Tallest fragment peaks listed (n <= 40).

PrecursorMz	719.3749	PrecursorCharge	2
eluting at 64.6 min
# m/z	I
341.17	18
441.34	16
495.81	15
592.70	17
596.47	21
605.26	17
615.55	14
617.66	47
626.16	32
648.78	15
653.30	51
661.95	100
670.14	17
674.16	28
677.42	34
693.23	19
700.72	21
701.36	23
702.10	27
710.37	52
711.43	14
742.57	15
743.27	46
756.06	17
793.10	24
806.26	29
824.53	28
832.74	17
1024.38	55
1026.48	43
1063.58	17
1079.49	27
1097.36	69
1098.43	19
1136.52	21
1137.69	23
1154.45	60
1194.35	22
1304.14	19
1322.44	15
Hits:
#1 EVGKPALEAMAGPAP (0.99)
Modifications: none | Calculated mass: 1436.7334 Da | Cleavages seen: 8 of 14 | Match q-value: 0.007 | From protein: Propanediol utilization microcompartment protein PduB (CPZ25_010725, A0A4P9C8C6) | Species: Eubacterium maltosivorans | Neutral mass: 1436.735 Da | Stretches of unproven order: E1-V2, G3-K4, P5-L7, E8-M10
Fragment ions: 661.95 b(14)++, 1097.36 b(11), 1154.45 b(12), 1024.38 y(11), 710.37 prec-H2O++, 743.27 y(8), 1026.48 b(10), 626.16 b(13)++, 806.26 b(8)-H2O, 1079.49 b(11)-H2O, 1136.52 b(12)-H2O, 1098.43 b(11) iso1, 341.17 y(4), 605.26 y(13)++, 1322.44 b(14)

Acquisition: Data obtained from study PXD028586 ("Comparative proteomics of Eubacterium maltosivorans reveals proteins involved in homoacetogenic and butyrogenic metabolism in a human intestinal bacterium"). The biological material was derived from Eubacterium maltosivorans. Sample details: material: cells; time: late exponential phase. Digest: trypsin. Run on LTQ Orbitrap, fragmented with CID. The fragment scans are low resolution (about ±0.5 m/z).